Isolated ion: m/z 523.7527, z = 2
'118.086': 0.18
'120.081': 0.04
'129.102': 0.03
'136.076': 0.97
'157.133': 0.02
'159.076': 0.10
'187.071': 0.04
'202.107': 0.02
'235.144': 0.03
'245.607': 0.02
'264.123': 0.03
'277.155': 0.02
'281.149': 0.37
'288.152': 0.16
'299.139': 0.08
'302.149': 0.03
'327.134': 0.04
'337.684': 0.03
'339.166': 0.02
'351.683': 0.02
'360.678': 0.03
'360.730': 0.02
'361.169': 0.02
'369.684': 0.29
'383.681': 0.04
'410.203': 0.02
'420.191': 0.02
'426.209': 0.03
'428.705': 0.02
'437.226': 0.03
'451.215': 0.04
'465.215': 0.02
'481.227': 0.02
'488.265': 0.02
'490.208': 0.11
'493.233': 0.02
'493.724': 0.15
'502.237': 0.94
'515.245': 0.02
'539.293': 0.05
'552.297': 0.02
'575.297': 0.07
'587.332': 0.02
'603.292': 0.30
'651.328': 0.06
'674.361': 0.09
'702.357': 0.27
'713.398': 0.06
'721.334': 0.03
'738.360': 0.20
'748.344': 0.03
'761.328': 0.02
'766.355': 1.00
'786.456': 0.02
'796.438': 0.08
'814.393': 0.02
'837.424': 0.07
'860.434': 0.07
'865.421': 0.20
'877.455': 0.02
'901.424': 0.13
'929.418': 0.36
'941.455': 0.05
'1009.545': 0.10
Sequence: DAM(+15.99)RLYYV
Match confidence: 0.99
Also possible: none close
Mods: oxidation on M3
Chemical formula: C47H71N11O14S
Mass error: +0.6 ppm
Matched intensity: 66%
Bonds covered: 6 of 7
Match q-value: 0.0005
From protein: DNA-directed RNA polymerase II subunit RPB9 (POLR2I, P36954)
Position in protein: 106-113
Species: Homo sapiens
Neutral mass: 1045.491 Da
Ion assignments:
'118.086': 0.18 <y1+>
'120.081': 0.04 <?>
'129.102': 0.03 <?>
'136.076': 0.97 <Imm-Y>
'157.133': 0.02 <?>
'159.076': 0.10 <a2+>
'187.071': 0.04 <b2+>
'202.107': 0.02 <?>
'235.144': 0.03 <?>
'245.607': 0.02 <b4++>
'264.123': 0.03 <?>
'277.155': 0.02 <internal-LY>
'281.149': 0.37 <y2+>
'288.152': 0.16 <?>
'299.139': 0.08 <internal-YY-CO>
'302.149': 0.03 <b5++>
'327.134': 0.04 <internal-YY>
'337.684': 0.03 <?>
'339.166': 0.02 <?>
'351.683': 0.02 <?>
'360.678': 0.03 <?>
'360.730': 0.02 <?>
'361.169': 0.02 <?>
'369.684': 0.29 <?>
'383.681': 0.04 <b6++>
'410.203': 0.02 <?>
'420.191': 0.02 <?>
'426.209': 0.03 <b4-CH4SO+>
'428.705': 0.02 <?>
'437.226': 0.03 <?>
'451.215': 0.04 <?>
'465.215': 0.02 <b7++>
'481.227': 0.02 <?>
'488.265': 0.02 <internal-AM(+15.99)RL>
'490.208': 0.11 <b4+>
'493.233': 0.02 <?>
'493.724': 0.15 <?>
'502.237': 0.94 <?>
'515.245': 0.02 <?>
'539.293': 0.05 <b5-CH4SO+>
'552.297': 0.02 <?>
'575.297': 0.07 <a5+>
'587.332': 0.02 <?>
'603.292': 0.30 <b5+>
'651.328': 0.06 <?>
'674.361': 0.09 <?>
'702.357': 0.27 <b6-CH4SO+>
'713.398': 0.06 <y5+>
'721.334': 0.03 <?>
'738.360': 0.20 <a6+>
'748.344': 0.03 <b6-H2O+>
'761.328': 0.02 <?>
'766.355': 1.00 <b6+>
'786.456': 0.02 <?>
'796.438': 0.08 <y6-CH4SO+>
'814.393': 0.02 <?>
'837.424': 0.07 <?>
'860.434': 0.07 <y6+>
'865.421': 0.20 <b7-CH4SO+>
'877.455': 0.02 <?>
'901.424': 0.13 <a7+>
'929.418': 0.36 <b7+>
'941.455': 0.05 <?>
'1009.545': 0.10 <?>

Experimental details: Species sampled: Homo sapiens. Sample details: extract: HLA-I bound peptides (immunoprecipitation). No protease step here; the peptides were measured undigested. Setup: Orbitrap Fusion Lumos, HCD.